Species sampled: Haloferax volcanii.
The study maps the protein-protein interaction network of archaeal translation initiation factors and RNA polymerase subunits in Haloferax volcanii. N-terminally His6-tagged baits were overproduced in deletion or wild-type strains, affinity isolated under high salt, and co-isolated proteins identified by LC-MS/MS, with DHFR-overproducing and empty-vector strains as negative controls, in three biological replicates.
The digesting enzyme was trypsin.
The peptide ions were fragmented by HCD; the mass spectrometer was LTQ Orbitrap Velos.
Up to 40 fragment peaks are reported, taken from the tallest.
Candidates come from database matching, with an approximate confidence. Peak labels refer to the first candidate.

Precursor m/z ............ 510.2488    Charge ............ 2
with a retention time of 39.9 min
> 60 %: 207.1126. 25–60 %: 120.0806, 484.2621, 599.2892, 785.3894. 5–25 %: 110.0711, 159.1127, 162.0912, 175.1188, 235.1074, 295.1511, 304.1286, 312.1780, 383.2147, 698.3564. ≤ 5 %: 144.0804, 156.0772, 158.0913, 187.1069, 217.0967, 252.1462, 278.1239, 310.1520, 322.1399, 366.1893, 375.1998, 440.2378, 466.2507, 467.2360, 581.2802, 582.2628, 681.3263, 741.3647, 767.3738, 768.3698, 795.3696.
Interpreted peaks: 175.1188 = y1 +R | 312.1780 = y2 +H | 383.2147 = y3 +A | 484.2621 = y4 +T | 599.2892 = y5 +D | 698.3564 = y6 +V | 785.3894 = y7 +S | 235.1074 = b2 +SF | 322.1399 = b3 +S | 158.0913 = y1-17 | 295.1511 = y2-17 | 366.1893 = y3-17 | 466.2507 = y4-18 | 467.2360 = y4-17 | 581.2802 = y5-18 | 582.2628 = y5-17 | 681.3263 = y6-17 | 767.3738 = y7-18 | 768.3698 = y7-17 | 217.0967 = b2-18 | 304.1286 = b3-18 | 207.1126 = a2 | 159.1127 = internal-SV-28 | 187.1069 = internal-SV | 310.1520 = internal-TAH | 110.0711 = immonium H | 120.0806 = immonium F
Peptide: SFSVDTAHR
Chance of being right: 0.99
Alternative assignments: none found
Modified residues: none
Explained intensity: 93%
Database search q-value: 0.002
Protein match: Dihydrofolate reductase HdrA (hdrA, P15093)
Position in protein: 70-78
Order not shown by the fragments: S1-F2